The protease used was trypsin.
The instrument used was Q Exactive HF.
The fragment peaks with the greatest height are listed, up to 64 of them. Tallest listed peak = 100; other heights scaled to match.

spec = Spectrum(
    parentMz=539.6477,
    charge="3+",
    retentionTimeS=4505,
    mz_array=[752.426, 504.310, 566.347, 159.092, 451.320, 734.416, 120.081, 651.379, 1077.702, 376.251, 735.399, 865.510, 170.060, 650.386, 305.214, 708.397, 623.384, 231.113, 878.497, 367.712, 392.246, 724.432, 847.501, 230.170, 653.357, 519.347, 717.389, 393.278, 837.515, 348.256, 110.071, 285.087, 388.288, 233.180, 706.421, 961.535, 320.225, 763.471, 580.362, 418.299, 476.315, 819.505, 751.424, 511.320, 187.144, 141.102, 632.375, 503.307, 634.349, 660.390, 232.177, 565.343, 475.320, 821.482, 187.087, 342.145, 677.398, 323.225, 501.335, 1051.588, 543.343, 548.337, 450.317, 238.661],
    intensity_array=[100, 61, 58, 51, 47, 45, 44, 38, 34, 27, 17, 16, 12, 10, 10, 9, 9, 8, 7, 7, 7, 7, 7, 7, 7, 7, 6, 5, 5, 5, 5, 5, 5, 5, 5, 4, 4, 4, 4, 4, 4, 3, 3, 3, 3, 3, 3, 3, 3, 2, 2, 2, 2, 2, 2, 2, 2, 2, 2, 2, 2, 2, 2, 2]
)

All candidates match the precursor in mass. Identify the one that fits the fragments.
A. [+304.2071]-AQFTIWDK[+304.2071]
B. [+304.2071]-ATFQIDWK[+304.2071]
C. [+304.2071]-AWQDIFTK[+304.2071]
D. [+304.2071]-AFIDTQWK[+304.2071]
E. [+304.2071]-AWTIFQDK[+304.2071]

The answer is A, [+304.2071]-AQFTIWDK[+304.2071].

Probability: 99%
Marked peaks: [(120.081, "immonium F"), (159.092, "immonium W"), (305.214, "tag ion"), (348.256, "a1"), (367.712, "y3-H2O++"), (376.251, "b1"), (451.320, "y1"), (476.315, "a2"), (504.310, "b2"), (548.337, "y2-H2O"), (566.347, "y2"), (623.384, "a3"), (634.349, "b3-NH3"), (651.379, "b3"), (724.432, "a4"), (734.416, "b4-H2O"), (735.399, "b4-NH3"), (752.426, "b4"), (837.515, "a5"), (847.501, "b5-H2O"), (865.510, "b5"), (1051.588, "b6")]